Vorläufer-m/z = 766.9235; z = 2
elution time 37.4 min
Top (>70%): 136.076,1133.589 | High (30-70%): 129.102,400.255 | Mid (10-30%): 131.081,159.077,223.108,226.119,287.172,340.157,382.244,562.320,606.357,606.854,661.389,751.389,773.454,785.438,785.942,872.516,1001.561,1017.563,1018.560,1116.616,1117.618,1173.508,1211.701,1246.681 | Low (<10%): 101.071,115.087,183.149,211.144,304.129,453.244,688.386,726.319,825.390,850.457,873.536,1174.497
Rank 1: TGKLPWVGIGWYR 90%
PTMs: none; Monoisotopic mass: 1531.8300 Da; Error: +1.6 ppm; Intensity explained: 48%; Bonds covered: 5 of 12; Protein: Glycoside hydrolase family 2 sugar binding (Amuc_0290, B2UMS6); Species: Akkermansia muciniphila; Residues whose order the peaks leave open: T1-G2, P5-W6, G8-R13
Fragment annotation: a2 (131.081); immonium Y (136.076); b2 (159.077); LP-CO internal (183.149); LP internal (211.144); b3 (287.172); b4-H2O (382.244); b4 (400.255); y6 (751.389); y7 (850.457); y9 (1133.589); y10 (1246.681)

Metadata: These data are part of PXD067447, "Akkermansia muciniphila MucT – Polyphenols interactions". organism=Akkermansia muciniphila ATCC BAA-835. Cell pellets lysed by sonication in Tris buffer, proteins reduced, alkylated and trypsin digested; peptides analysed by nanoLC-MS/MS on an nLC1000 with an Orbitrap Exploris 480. Sample conditions: strain: MucT (ATCC BAA-835); material: cells; medium: basal medium; treatment: vehicle control; time: 21 h. Peptides were produced with trypsin as the protease. The instrument in this experiment was Orbitrap Exploris 480; ions were fragmented by HCD.